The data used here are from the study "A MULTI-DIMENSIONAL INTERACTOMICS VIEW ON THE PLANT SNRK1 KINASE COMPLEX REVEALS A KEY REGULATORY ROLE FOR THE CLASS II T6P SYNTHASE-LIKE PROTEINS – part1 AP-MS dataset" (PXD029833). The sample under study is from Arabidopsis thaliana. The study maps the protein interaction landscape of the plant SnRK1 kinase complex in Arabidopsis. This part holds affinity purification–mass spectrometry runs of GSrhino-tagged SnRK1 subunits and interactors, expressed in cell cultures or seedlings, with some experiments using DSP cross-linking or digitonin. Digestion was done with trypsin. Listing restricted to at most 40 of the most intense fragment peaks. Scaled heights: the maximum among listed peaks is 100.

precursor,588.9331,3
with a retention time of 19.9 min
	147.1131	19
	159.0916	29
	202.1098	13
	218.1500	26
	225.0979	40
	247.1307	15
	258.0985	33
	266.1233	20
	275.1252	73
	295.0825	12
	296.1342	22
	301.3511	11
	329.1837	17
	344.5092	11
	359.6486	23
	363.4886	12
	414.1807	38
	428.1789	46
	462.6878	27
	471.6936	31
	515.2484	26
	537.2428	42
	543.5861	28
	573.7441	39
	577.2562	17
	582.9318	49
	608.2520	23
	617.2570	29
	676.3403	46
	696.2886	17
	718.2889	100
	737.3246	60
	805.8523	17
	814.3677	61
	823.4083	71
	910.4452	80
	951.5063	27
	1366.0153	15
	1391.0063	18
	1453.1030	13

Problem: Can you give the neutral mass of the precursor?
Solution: Neutral mass: 1763.777 Da; formula: (m/z − 1.00728) × 3.

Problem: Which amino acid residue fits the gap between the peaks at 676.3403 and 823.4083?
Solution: A gap of 147.0680 fits phenylalanine (F), residue mass 147.0684.

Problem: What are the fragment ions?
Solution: y1 +K 147.1131; y2 +A 218.1500; y6 676.3403; y7 +F 823.4083; y8 +S 910.4452; y14++ 814.3677; b2 +HH 275.1252; b6 718.2889; b6++ 359.6486; b7++ +H 428.1789; b8++ +S 471.6936; b10++ +FG 573.7441; b11++ +S 617.2570; y3-NH3 329.1837; y9-H2O++ 515.2484; y13-NH3++ 737.3246; y14-NH3++ 805.8523; b8-H2O++ 462.6878; b11-H2O++ 608.2520; a2 247.1307; p-H2O+++ 582.9318; int HS 225.0979; int HQ 266.1233; immonium W 159.0916

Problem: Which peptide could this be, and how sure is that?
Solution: HHQEADHSFGSWQAK, almost certain

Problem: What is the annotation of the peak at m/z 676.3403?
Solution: m/z 676.3403 is identified as y6, representing the last 6 residues (GSWQAK), charge 1+.

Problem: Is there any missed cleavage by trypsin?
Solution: Missed cleavages: none.

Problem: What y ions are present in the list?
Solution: y1, y2, y6, y7, y8 and y14.